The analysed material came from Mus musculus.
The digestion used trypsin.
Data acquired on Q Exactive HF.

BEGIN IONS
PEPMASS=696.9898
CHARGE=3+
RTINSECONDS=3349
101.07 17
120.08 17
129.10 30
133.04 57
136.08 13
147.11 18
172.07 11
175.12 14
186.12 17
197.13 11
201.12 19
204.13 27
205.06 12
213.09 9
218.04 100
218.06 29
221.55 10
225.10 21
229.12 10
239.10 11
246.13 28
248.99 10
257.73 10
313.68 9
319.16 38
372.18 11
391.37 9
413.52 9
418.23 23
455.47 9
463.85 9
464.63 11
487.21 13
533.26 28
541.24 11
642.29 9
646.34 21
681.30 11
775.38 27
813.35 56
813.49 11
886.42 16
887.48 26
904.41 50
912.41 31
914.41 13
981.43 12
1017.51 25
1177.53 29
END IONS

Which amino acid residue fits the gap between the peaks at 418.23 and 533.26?
With a residue mass of 115.03, aspartate (D) matches the gap of 115.03.

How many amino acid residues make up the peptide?
20 residues.

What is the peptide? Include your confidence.
  SHSASATGNVC(cam)IEEIDVDGK, probability 0.99

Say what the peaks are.
129.10: y1-H2O, 133.04: imm. C(cam), 147.11: y1, 172.07: int. GN, 186.12: y2-H2O, 201.12: int. ID-CO, 204.13: y2, 225.10: b2, 229.12: int. ID, 319.16: y3, 372.18: int. IEE, 418.23: y4, 533.26: y5, 541.24: b6, 642.29: b7, 646.34: y6, 681.30: b8-H2O, 775.38: y7, 813.35: b9, 886.42: y8-H2O, 904.41: y8, 912.41: b10, 1017.51: y9, 1177.53: y10

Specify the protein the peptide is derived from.
Lamin-B1 (Lmnb1, P14733), residues 434 to 453.